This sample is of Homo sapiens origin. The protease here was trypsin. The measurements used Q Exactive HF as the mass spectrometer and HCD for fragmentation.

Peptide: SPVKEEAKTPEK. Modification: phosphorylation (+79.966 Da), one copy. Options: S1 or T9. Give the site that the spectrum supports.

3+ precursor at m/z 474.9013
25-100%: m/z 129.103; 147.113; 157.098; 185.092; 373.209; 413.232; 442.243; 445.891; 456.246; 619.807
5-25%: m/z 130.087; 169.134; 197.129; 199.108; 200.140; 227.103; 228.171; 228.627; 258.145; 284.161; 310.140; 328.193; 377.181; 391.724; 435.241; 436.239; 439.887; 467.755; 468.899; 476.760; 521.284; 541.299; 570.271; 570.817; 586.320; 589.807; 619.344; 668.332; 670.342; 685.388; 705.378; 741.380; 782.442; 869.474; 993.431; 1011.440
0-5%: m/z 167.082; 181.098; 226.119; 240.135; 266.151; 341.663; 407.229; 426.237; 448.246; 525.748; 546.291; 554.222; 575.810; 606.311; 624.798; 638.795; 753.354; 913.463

The residue carrying it is T9: SPVKEEAKT[Phospho]PEK. Ion evidence (b2 at 185.092, y6++ at 377.181 and y10++ at 619.807) fits T9, not S1.

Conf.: secure
Ion assignments: y1 = 147.113, y3 = 373.209, y4 = 554.222, y5++ = 341.663, y6 = 753.354, y6++ = 377.181, y8 = 1011.440, y9++ = 570.271, y10++ = 619.807, y11++ = 668.332, y11+++ = 445.891, b2 = 185.092, b3 = 284.161, b5 = 541.299, b6 = 670.342, b7 = 741.380, b8 = 869.474, b8++ = 435.241, b9++ = 525.748, b11++ = 638.795, y1-H2O = 129.103, y1-NH3 = 130.087, y2-H2O = 258.145, y4-H3PO4 = 456.246, y4-H3PO4++ = 228.627, y6-H3PO4++ = 328.193, y8-H3PO4 = 913.463, y8-H2O = 993.431, y9-H3PO4++ = 521.284, y10-H3PO4++ = 570.817, y11-H3PO4++ = 619.344, b2-H2O = 167.082, b3-H2O = 266.151, b8-H2O++ = 426.237, b9-H3PO4++ = 476.760, b11-H3PO4++ = 589.807, a2 = 157.098, precursor-H3PO4+++ = 442.243, precursor-H2O+++ = 468.899, PV-CO internal = 169.134, PV internal = 197.129, PE-CO internal = 199.108, AK internal = 200.140, PE internal = 227.103, VK internal = 228.171